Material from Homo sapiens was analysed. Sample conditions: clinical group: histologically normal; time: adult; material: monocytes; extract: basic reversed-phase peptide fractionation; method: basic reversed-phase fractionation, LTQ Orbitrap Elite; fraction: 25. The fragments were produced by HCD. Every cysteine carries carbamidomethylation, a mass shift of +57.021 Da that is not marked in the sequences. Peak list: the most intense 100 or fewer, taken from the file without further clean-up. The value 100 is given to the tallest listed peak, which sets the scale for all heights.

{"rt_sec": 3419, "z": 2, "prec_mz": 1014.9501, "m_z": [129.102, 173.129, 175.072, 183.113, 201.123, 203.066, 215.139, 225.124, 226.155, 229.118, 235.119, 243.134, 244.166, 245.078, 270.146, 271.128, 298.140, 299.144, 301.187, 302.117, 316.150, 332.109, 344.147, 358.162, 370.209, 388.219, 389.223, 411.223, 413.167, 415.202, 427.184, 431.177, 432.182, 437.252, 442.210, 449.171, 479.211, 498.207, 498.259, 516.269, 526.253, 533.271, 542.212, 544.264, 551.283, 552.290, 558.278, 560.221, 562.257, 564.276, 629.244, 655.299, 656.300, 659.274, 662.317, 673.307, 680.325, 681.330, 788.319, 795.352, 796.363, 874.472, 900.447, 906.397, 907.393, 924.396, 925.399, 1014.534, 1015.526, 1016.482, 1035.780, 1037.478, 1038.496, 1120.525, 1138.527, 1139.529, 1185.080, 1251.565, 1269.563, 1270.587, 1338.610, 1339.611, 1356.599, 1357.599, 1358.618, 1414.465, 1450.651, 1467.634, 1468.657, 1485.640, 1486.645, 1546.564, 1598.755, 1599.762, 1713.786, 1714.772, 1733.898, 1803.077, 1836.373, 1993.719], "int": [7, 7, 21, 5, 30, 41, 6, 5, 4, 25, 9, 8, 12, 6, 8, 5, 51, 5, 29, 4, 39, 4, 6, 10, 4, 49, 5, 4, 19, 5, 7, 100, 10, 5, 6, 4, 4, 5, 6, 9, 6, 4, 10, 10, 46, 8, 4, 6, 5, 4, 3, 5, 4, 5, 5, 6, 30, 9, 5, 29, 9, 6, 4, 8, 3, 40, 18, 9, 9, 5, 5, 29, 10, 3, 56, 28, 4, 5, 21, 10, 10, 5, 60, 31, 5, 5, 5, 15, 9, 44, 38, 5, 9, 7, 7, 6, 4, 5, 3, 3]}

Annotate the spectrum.
244.166 -> y2 +PK | 301.187 -> y3 +G | 388.219 -> y4 +S | 551.283 -> y5 +Y | 680.325 -> y6 +E | 795.352 -> y7 +D | 924.396 -> y8 +E | 1037.478 -> y9 +I | 1138.527 -> y10 +T | 1269.563 -> y11 +M | 1356.599 -> y12 +S | 1485.640 -> y13 +E | 203.066 -> b2 +DS | 316.150 -> b3 +L | 431.177 -> b4 +D | 544.264 -> b5 +I | 673.307 -> b6 +E | 129.102 -> y1-H2O | 226.155 -> y2-H2O | 370.209 -> y4-H2O | 533.271 -> y5-H2O | 662.317 -> y6-H2O | 1120.525 -> y10-H2O | 1251.565 -> y11-H2O | 1467.634 -> y13-H2O | 298.140 -> b3-H2O | 413.167 -> b4-H2O | 526.253 -> b5-H2O | 655.299 -> b6-H2O | 175.072 -> a2 | 516.269 -> a5 | 173.129 -> internal-SL-CO | 183.113 -> internal-SL-H2O | 201.123 -> internal-SL | 215.139 -> internal-TI | 225.124 -> internal-IE-H2O | 229.118 -> internal-LD | 243.134 -> internal-IE | 245.078 -> internal-ED | 358.162 -> internal-DIE | 449.171 -> internal-ESMT | 299.144 -> b3-H2O iso1 | 389.223 -> y4 iso1 | 432.182 -> b4 iso1 | 552.290 -> y5 iso1 | 656.300 -> b6-H2O iso1 | 681.330 -> y6 iso1 | 925.399 -> y8 iso1 | 1139.529 -> y10 iso1 | 1357.599 -> y12 iso1 | 1486.645 -> y13 iso1

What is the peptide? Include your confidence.
DSLDIESMTIEDEYSGPK (confident)

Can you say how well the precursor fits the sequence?
The calculated m/z is 1014.9513, so the error is -1.2 ppm.

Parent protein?
Serine/threonine-protein phosphatase 5 (PPP5C, P53041), residues 163 to 180.

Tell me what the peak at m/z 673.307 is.
The peak at m/z 673.307 is b6: the first 6 residues (DSLDIE), charge 1+.